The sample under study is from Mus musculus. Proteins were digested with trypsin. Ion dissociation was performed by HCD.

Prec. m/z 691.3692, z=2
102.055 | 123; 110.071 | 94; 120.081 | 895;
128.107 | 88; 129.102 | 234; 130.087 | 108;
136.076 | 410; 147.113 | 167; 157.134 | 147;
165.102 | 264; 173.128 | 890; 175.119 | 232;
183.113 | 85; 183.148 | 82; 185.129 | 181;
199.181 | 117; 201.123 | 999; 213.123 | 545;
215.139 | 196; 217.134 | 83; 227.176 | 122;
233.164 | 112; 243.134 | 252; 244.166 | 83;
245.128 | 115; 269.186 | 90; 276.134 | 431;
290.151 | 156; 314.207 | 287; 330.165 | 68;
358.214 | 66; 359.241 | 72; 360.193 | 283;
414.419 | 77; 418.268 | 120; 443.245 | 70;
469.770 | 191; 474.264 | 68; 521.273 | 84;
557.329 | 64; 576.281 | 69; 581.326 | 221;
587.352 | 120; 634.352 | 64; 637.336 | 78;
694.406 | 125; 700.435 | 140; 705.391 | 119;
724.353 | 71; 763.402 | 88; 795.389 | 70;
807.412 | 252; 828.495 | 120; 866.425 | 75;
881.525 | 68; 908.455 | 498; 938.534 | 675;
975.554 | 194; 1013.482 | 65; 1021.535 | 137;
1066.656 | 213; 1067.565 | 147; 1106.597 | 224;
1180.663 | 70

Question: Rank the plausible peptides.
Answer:
- FQMFQLIDIAR [very strong]

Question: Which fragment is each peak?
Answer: imm. F at 120.081 | y1 at 175.119 | b2 at 276.134 | y3 at 359.241 | y4 at 474.264 | y5 at 587.352 | y6 at 700.435 | b6 at 795.389 | y7 at 828.495 | b7 at 908.455 | y8 at 975.554 | y9 at 1106.597
Probable second peptide in the scan: SLLEPFIYLASK (2+), giving y1 at 147.113 | b2 at 201.123 | b3 at 314.207 | y4 at 418.268 | y5 at 581.326 | y8 at 938.534 | y10 at 1180.663